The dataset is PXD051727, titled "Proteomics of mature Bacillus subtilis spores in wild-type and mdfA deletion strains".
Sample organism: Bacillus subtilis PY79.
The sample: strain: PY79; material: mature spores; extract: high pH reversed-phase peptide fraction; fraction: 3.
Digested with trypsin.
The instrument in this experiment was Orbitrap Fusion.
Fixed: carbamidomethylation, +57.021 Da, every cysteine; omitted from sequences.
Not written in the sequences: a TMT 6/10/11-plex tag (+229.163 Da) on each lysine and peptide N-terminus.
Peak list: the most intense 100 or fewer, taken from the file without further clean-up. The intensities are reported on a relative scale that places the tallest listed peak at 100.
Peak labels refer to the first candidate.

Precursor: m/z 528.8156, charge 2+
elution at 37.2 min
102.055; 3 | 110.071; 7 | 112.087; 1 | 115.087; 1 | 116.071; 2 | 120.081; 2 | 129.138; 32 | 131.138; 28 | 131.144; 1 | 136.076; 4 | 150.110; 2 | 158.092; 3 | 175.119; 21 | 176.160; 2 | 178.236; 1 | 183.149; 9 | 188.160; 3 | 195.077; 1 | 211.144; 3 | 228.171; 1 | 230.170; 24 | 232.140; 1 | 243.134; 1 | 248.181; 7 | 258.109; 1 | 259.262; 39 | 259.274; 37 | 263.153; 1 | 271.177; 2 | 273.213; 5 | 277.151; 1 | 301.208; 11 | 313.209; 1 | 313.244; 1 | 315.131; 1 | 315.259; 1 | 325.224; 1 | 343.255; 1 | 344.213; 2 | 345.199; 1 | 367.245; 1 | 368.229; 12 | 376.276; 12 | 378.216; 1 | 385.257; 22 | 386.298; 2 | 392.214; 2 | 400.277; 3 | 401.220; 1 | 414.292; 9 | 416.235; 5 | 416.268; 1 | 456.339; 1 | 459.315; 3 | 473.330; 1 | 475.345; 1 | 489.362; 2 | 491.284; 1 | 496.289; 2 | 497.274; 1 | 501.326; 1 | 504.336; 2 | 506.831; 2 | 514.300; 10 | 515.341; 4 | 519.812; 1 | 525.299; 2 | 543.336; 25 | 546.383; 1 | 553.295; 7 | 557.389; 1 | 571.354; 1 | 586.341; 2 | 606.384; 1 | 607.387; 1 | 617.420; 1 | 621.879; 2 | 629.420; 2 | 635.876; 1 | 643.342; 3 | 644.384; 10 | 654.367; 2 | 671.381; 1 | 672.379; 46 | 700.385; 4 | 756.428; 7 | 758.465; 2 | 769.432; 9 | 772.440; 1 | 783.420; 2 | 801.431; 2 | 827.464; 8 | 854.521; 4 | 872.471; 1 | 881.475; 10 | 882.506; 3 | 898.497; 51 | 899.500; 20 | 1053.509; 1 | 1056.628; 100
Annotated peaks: immonium E = 102.055 | immonium R-NH3 = 112.087 | reporter = 129.138 | reporter = 131.138 | reporter = 131.144 | y1-NH3+ = 158.092 | y1+ = 175.119 | tag ion = 230.170 | y2-NH3+ = 271.177 | a1+ = 273.213 | b1+ = 301.208 | y3-H2O+ = 367.245 | y3-NH3+ = 368.229 | y3+ = 385.257 | a2+ = 386.298 | b2+ = 414.292 | y4-H2O+ = 496.289 | y4-NH3+ = 497.274 | y4+ = 514.300 | a3+ = 515.341 | parent-H2O++ = 519.812 | b3+ = 543.336 | y5+ = 643.342 | a4+ = 644.384 | b4-H2O+ = 654.367 | b4+ = 672.379 | y6+ = 756.428 | b5+ = 769.432 | parent+ = 1056.628
Matches:
1) ALEEPIR (confidence 99%)
Modifications: only the fixed ones
Calculated mass: 1055.6178 Da
Error: -1.1 ppm
Order not shown by the fragments: none